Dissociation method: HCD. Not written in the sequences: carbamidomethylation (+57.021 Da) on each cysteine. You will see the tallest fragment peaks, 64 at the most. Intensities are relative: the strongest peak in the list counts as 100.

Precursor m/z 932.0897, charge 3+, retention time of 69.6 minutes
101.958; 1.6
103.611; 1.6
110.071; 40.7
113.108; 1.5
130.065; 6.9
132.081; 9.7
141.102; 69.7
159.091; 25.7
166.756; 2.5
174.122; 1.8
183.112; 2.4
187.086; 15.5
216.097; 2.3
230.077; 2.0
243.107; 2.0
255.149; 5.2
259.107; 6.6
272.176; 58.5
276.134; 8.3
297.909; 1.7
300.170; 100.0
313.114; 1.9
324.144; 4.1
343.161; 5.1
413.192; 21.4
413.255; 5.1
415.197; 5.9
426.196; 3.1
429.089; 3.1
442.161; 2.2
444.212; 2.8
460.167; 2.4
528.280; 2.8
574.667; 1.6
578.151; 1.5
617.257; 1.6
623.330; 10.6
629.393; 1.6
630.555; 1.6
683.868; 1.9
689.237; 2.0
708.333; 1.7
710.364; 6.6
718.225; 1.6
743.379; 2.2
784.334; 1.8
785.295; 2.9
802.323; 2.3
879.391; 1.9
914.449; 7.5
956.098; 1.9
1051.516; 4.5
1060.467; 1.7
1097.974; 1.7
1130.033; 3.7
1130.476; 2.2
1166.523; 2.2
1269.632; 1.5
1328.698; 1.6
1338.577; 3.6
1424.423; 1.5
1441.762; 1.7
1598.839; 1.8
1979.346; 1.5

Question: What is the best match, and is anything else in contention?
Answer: LWLDNTENDLNQGDDHGFSPLHWA
How sure: 0.99

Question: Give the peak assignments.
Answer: imm(H) at 110.071, imm(W) at 159.091, int NT at 216.097, int DN at 230.077, int NQ at 243.107, a2 at 272.176, y2 at 276.134, b2 at 300.170, int HW at 324.144, int LDN at 343.161, y3 at 413.192, b3 at 413.255, int WLD at 415.197, int LDNT at 444.212, int DNTE at 460.167, b4 at 528.280, y5 at 623.330, y6 at 710.364, b6 at 743.379, y8 at 914.449, y9 at 1051.516, y10 at 1166.523, y12 at 1338.577

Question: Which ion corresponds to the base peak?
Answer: The identity of the m/z 300.170 peak is b2: the first 2 residues (LW), charge 1+.